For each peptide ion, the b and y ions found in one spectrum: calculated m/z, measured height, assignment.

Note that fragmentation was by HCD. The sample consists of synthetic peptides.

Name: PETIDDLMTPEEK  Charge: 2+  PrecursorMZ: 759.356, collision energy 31
147.113 12 y(1)
227.103 72 b(2)
276.155 18 y(2)
328.150 51 b(3)
405.198 4 y(3)
424.215 1 y(7)^2
441.234 6 b(4)
502.251 100 y(4)
556.261 11 b(5)
603.298 30 y(5)
671.288 12 b(6)
734.339 17 y(6)
784.372 5 b(7)
847.423 14 y(7)
962.450 16 y(8)
1016.461 3 b(9)
1077.477 32 y(9)
1190.561 15 y(10)
1291.609 33 y(11)
1420.651 10 y(12)

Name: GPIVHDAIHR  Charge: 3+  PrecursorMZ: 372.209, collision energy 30
155.081 24 b(2)
156.593 2 y(2)^2
175.119 16 y(1)
248.653 2 y(4)^2
268.166 4 b(3)
306.167 3 y(5)^2
312.178 17 y(2)
374.696 100 y(6)^2
424.230 33 y(7)^2
425.262 11 y(3)
480.772 21 y(8)^2
496.299 25 y(4)
529.299 3 y(9)^2
611.326 51 y(5)
748.385 23 y(6)
847.453 4 y(7)

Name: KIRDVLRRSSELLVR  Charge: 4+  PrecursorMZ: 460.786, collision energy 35
175.119 23 y(1)
257.161 3 b(4)^2
274.187 11 y(2)
387.271 20 y(3)
398.287 2 b(3)
443.277 100 y(11)^3
447.597 11 b(11)^3
480.285 2 y(8)^2
481.619 3 y(12)^3
500.355 12 y(4)
513.314 30 b(4)
522.986 11 b(13)^3
556.009 5 b(14)^3
558.336 2 y(9)^2
571.348 3 y(14)^3
606.370 5 b(10)^2
629.398 3 y(5)
716.430 2 y(6)
727.434 3 b(12)^2
783.976 3 b(13)^2

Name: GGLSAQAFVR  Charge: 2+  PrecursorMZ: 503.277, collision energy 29
115.050 2 b(2)
175.119 16 y(1)
228.134 21 b(3)
274.187 10 y(2)
310.679 3 y(5)^2
315.166 18 b(4)
346.198 2 y(6)^2
386.203 6 b(5)
389.714 3 y(7)^2
421.256 19 y(3)
446.256 7 y(8)^2
492.293 46 y(4)
514.262 1 b(6)
585.299 2 b(7)
620.352 87 y(5)
691.389 81 y(6)
778.421 100 y(7)
891.505 4 y(8)

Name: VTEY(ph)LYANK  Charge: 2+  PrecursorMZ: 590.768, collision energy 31
147.113 24 y(1)
201.123 48 b(2)
261.156 45 y(2)
330.166 2 b(3)
332.193 62 y(3)
490.710 10 y(7)^2
495.256 56 y(4)
541.234 63 y(8)^2
573.196 11 b(4)
608.340 34 y(5)
686.280 6 b(5)
851.370 92 y(6)
980.412 100 y(7)
1081.460 77 y(8)